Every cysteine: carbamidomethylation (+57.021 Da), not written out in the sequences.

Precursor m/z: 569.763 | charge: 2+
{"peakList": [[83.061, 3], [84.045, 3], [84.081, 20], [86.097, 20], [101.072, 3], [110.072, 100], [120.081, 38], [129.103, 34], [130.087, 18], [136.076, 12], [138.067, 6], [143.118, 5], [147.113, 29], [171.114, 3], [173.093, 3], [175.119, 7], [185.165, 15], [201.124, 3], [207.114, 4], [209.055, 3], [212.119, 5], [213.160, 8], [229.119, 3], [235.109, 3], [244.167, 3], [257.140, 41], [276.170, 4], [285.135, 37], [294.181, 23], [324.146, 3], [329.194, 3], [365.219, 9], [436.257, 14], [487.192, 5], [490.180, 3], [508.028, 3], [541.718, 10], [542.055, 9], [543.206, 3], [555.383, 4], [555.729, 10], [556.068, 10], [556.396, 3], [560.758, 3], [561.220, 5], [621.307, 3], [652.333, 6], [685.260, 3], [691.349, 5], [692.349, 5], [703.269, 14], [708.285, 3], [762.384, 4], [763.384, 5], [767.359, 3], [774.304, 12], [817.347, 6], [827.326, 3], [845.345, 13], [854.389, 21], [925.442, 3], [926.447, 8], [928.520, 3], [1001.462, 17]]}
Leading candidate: HFSDTDAAFK, secure
PTMs: none
Bonds covered: 8 of 9
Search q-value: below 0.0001
Observed mass: 1137.511 Da
Peak labels:
Imm-H 110.07
a2 257.14
Imm-F 120.08
b2 285.14
y1-H2O 129.10
y1 147.11
y2 294.18
y8 854.39
Imm-K-NH3 84.08
y1-NH3 130.09
y9 1001.46
y4 436.26
b6 703.27
b8 845.35
b7 774.30
y3 365.22
a8 817.35
y6 652.33
b4 487.19
int FS-CO 207.11
y2-H2O 276.17
y7 767.36
p-H2O++ 560.76
int FS 235.11
b6-H2O 685.26
b8-H2O 827.33

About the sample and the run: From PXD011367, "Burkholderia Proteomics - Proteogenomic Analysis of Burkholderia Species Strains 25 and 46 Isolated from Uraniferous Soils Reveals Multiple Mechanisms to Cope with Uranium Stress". Species sampled: Burkholderia sp. H5.7(2011). Experimental condition: strain: SRS-46; genome: SAMN08567954; material: cells; treatment: untreated (no uranium); dose: 0 µM uranium; time: 1 day; medium: 4 M medium with 0.04% yeast extract. The proteins had been digested by trypsin. The mass spectrometer used for acquisition was Q Exactive.